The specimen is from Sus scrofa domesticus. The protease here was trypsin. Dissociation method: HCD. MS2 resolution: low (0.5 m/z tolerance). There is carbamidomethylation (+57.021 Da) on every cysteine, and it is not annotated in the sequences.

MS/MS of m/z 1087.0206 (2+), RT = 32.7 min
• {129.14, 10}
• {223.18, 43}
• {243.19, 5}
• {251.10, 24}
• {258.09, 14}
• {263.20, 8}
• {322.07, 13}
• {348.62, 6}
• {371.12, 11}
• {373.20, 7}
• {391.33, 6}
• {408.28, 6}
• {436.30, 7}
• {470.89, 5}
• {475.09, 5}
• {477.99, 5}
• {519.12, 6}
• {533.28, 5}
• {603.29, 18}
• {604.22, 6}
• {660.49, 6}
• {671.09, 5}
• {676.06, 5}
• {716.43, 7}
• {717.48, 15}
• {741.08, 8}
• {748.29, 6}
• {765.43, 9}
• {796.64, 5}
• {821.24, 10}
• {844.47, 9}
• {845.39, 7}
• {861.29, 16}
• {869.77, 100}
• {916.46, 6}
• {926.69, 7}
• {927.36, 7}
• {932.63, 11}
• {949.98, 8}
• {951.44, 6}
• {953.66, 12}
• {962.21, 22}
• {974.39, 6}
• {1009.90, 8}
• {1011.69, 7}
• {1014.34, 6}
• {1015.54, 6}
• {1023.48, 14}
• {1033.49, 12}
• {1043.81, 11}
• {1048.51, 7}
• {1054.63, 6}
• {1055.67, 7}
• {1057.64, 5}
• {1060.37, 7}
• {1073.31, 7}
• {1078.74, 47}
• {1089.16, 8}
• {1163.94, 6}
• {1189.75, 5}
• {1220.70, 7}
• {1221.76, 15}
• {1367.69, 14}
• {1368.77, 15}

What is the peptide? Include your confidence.
SYANPCIFCSEKLGRNEK
How sure: 0.99
Could also be: none

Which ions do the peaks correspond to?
[(869.77, "y14^2"), (223.18, "a2"), (251.10, "b2"), (962.21, "y16^2"), (603.29, "y5"), (1368.77, "y11+i"), (1367.69, "y11"), (258.09, "y2-18"), (322.07, "b3"), (1043.81, "y17^2"), (821.24, "y13^2"), (129.14, "y1-18"), (844.47, "y7"), (741.08, "y12^2"), (373.20, "y3-17"), (436.30, "b4"), (1220.70, "y10"), (716.43, "y6"), (408.28, "a4"), (604.22, "y5+i"), (533.28, "b5")]

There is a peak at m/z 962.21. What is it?
Peak at m/z 962.21, assigned y16^2: the last 16 residues (ANPCIFCSEKLGRNEK), charge 2+.

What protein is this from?
Sperm-associated acrosin inhibitor (P26461), residues 62 to 79; the same sequence is also encoded elsewhere (other genes: 20).

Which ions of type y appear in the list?
y5, y6, y7, y10, y11, y12, y13, y14, y16 and y17.